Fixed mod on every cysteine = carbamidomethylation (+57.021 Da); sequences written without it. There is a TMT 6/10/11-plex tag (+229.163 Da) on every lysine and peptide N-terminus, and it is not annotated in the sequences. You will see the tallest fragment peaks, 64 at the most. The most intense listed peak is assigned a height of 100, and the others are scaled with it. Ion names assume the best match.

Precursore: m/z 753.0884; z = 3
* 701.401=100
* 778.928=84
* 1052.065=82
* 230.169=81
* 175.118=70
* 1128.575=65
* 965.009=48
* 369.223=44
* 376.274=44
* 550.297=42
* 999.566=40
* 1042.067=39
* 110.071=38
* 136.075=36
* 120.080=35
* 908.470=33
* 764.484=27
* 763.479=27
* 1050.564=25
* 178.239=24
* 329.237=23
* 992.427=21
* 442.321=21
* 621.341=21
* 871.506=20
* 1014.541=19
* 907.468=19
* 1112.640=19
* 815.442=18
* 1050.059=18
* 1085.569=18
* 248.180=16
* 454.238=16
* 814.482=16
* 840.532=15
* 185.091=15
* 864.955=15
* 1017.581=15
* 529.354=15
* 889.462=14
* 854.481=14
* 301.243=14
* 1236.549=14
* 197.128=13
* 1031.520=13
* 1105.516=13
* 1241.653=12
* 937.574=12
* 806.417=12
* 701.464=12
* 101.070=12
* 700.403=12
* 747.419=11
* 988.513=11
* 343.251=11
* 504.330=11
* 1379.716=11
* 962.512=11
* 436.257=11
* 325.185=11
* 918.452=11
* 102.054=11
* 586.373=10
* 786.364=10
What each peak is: y1 +R at 175.12, y4 +FVE at 550.30, y14++ at 778.93, y16++ +GD at 864.96, y17++ +S at 908.47, y18++ +L at 965.01, b1 +V at 329.24, b2 +L at 442.32, b3 +S at 529.35, b4 +G at 586.37, b5 +D at 701.40, b6 +L at 814.48, b7 +G at 871.51, b8 +Q at 999.57, b9 +L at 1112.64, b15++ at 854.48, b18++ +FVE at 1042.07, y9-NH3 at 1031.52, y10-NH3 at 1128.58, y11-NH3 at 1241.65, a1 at 301.24, int. PAGV at 325.19, Imm-Q at 101.07, Imm-E at 102.05, Imm-F at 120.08, cleaved tag at 230.17
First choice: VLSGDLGQLPAGVRDFVER
ID confidence: 99%
Elemental formula: C97[13C]4H166N27[15N]O30
Theoretical neutral mass: 2256.2429 Da
Explained intensity: 53%
Bonds covered: 11 of 18
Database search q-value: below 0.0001
From protein: phosphoenolpyruvate carboxykinase (GTP) (PCK2, A0ABI7ZXR9)
Location: 32-50
Organism: Felis catus
Stretches of unproven order: P10-D15, F16-E18

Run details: Source organism: Felis catus. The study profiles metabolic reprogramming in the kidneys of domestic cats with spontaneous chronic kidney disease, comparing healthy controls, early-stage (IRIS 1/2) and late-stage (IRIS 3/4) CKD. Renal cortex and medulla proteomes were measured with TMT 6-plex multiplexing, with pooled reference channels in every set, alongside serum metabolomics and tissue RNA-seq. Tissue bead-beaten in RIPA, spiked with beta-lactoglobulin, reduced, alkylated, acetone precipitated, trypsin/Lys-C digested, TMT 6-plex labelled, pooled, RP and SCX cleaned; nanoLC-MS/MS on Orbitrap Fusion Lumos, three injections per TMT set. The sample: material: kidney cortex. Protease for the digest: trypsin. Mass spectrometer used: Orbitrap Fusion Lumos.